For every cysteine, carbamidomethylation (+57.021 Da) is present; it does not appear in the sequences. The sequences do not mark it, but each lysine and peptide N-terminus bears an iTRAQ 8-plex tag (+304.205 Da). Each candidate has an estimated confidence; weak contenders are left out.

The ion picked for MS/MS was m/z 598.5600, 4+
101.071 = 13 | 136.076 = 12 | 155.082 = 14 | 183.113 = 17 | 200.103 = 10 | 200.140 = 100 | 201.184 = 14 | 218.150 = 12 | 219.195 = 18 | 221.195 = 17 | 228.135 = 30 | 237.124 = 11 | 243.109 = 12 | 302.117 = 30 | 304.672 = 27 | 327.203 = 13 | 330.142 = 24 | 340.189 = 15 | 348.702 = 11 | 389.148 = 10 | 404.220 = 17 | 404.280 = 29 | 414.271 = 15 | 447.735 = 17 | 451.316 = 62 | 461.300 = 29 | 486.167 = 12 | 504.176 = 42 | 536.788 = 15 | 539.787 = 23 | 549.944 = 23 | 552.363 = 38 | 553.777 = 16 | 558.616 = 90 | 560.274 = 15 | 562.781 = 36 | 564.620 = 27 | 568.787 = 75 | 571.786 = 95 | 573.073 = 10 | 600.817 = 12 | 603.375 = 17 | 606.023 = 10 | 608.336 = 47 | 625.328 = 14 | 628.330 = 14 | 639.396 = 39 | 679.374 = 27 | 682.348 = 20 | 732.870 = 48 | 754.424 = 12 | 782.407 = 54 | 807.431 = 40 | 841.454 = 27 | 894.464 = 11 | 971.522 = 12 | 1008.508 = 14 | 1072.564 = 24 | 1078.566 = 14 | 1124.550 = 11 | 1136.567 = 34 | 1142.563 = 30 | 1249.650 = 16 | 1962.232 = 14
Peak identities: 451.316 y1 +K | 552.363 y2 +T | 639.396 y3 +S | 754.424 y4 +D | 841.454 y5 +S | 1142.563 y8 +PGM(+15.99) | 571.786 y8^2 | 628.330 y9^2 +I | 404.280 b1 +V | 461.300 b2 +G | 608.336 b3 +M(+15.99) | 679.374 b4 +A | 807.431 b5 +Q | 894.464 b6 +S | 1008.508 b7 +N | 1136.567 b8 +Q | 1249.650 b9 +I | 1078.566 y8-CH4SO | 1124.550 y8-H2O | 539.787 y8-CH4SO^2 | 562.781 y8-H2O^2 | 1072.564 b8-CH4SO | 302.117 int. PGM(+15.99) | 330.142 int. QSN | 389.148 int. PGM(+15.99)S | 504.176 int. PGM(+15.99)SD | 101.071 imm(Q)
ID: VGM(+15.99)AQSNQIPGM(+15.99)SDSTK (85%); VGM(+15.99)AQSNQIP(+15.99)GMSDSTK (10%)
Too few site-determining ions to place the modification firmly.
PTMs: oxidation on M3 and oxidation on M12; Calculated monoisotopic mass: 2390.2031 Da; Error: +3.2 ppm; Observed mass: 2390.211 Da; Residues whose order the peaks leave open: P10-M12

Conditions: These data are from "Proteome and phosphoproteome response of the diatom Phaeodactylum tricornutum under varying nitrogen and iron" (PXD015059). Source species: Phaeodactylum tricornutum. Sample details: material: cells; fraction: fraction 2. Tandem mass spectra were obtained on LTQ Orbitrap Velos.